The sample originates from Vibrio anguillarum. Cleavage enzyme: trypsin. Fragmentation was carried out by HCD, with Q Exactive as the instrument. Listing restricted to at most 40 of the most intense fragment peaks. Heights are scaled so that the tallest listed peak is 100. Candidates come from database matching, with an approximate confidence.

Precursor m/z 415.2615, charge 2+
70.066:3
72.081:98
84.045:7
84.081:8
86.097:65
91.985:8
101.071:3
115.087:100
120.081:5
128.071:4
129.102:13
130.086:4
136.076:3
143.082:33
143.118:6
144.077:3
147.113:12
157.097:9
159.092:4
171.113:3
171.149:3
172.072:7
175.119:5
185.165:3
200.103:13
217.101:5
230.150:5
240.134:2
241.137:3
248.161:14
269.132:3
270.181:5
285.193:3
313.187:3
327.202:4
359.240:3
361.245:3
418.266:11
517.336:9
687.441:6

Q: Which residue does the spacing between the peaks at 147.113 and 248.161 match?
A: A gap of 101.048 fits threonine (T), residue mass 101.048.

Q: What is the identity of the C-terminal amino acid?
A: Lysine, written K.

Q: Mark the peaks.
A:
147.113: y1+
248.161: y2+
361.245: y3+
418.266: y4+
517.336: y5+
687.441: y7+
143.082: b1+
200.103: b2+
313.187: b3+
129.102: y1-H2O+
130.086: y1-NH3+
230.150: y2-H2O+
115.087: a1+
285.193: a3+
143.118: int GL-CO
157.097: int VG
171.113: int GL
270.181: int GLV
327.202: int GLVG
72.081: V immonium
84.081: K-NH3 immonium
86.097: L/I immonium

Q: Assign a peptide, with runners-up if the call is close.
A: [Carbamyl]-VGLVGLTK
Probability correct: 0.90

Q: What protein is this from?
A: aminomethyltransferase (gcvT, A0ABR9Z0S1), residues 299 to 306.

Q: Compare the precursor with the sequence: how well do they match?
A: Referenced to the computed m/z of 415.2607, the error is +1.9 ppm.

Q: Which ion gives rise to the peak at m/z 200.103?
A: The ion b2+ accounts for m/z 200.103: the first 2 residues (VG), charge 1+.

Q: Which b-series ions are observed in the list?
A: b1, b2 and b3.